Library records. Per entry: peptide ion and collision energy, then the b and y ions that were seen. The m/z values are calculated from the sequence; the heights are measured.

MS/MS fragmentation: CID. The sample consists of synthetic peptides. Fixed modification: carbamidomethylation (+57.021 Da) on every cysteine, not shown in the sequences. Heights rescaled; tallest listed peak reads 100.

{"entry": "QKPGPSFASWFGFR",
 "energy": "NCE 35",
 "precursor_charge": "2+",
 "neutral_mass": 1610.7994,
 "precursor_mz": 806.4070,
 "mz": [257.161, 322.187, 354.214, 379.209, 407.216, 411.235, 450.732, 508.288, 509.251, 526.277, 552.767, 601.293, 617.306, 629.804, 678.330, 712.357, 719.351, 742.378, 742.388, 813.425, 870.426, 900.457, 1017.494, 1086.537, 1104.526, 1201.579, 1233.605, 1258.600, 1290.627, 1355.653, 1437.695, 1483.748],
 "y": [1, 1, 1, 2, 1, 1, 1, 1, 1, 3, 1, 5, 1, 1, 100, 6, 2, 11, 11, 1, 4, 1, 2, 1, 1, 3, 1, 2, 1, 57, 4, 1],
 "ann": ["b2", "y2", "b3", "y3", "b8²⁺", "b4", "b9²⁺", "b5", "y8²⁺", "y4", "y9²⁺", "y10²⁺", "b11²⁺", "y11²⁺", "y12²⁺", "y5", "b13²⁺", "y13²⁺", "b7", "b8", "y7", "b9", "y8", "b10", "y9", "y10", "b11", "y11", "b12", "y12", "b13", "y13"]}

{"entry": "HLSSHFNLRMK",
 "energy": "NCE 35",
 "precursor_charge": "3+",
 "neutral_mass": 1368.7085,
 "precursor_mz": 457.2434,
 "mz": [147.113, 213.111, 251.150, 274.173, 278.153, 281.640, 331.194, 338.182, 355.174, 404.729, 412.196, 425.214, 434.254, 473.258, 546.789, 547.338, 560.290, 562.273, 612.309, 616.832, 661.381, 709.342, 808.450, 823.385],
 "y": [10, 6, 30, 5, 5, 20, 4, 4, 41, 51, 26, 25, 18, 14, 30, 54, 100, 34, 26, 73, 29, 1, 11, 2],
 "ann": ["y1", "b4²⁺", "b2", "y4²⁺", "y2", "b5²⁺", "y5²⁺", "b3", "b6²⁺", "y6²⁺", "b7²⁺", "b4", "y3", "y7²⁺", "b9²⁺", "y4", "y9²⁺", "b5", "b10²⁺", "y10²⁺", "y5", "b6", "y6", "b7"]}

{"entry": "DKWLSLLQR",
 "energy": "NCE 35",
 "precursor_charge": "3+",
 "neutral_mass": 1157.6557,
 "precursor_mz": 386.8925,
 "mz": [152.092, 175.119, 208.634, 215.608, 244.129, 265.176, 272.150, 303.178, 308.692, 315.666, 365.235, 372.208, 416.262, 428.750, 430.208, 458.274, 492.779, 522.322, 529.346, 543.293, 616.378, 630.325, 729.462, 743.409, 856.493],
 "y": [1, 51, 25, 5, 5, 30, 22, 56, 64, 43, 7, 50, 100, 44, 9, 13, 14, 11, 27, 37, 10, 21, 1, 15, 1],
 "ann": ["y2²⁺", "y1", "y3²⁺", "b3²⁺", "b2", "y4²⁺", "b4²⁺", "y2", "y5²⁺", "b5²⁺", "y6²⁺", "b6²⁺", "y3", "b7²⁺", "b3", "y7²⁺", "b8²⁺", "y8²⁺", "y4", "b4", "y5", "b5", "y6", "b6", "b7"]}

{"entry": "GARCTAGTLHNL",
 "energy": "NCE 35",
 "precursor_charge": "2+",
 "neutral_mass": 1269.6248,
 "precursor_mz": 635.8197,
 "mz": [246.145, 285.167, 309.145, 383.204, 388.179, 445.198, 496.288, 513.251, 546.245, 570.272, 597.336, 607.309, 617.282, 654.357, 674.304, 725.394, 775.352, 826.442, 888.436, 986.472, 1025.495, 1139.537, 1142.573, 1213.611],
 "y": [2, 1, 1, 12, 1, 5, 5, 15, 4, 100, 4, 12, 53, 2, 2, 1, 3, 1, 21, 3, 2, 1, 1, 1],
 "ann": ["y2", "b3", "b6²⁺", "y3", "b8²⁺", "b4", "y4", "b10²⁺", "b5", "b11²⁺", "y5", "y11²⁺", "b6", "y6", "b7", "y7", "b8", "y8", "b9", "y9", "b10", "b11", "y10", "y11"]}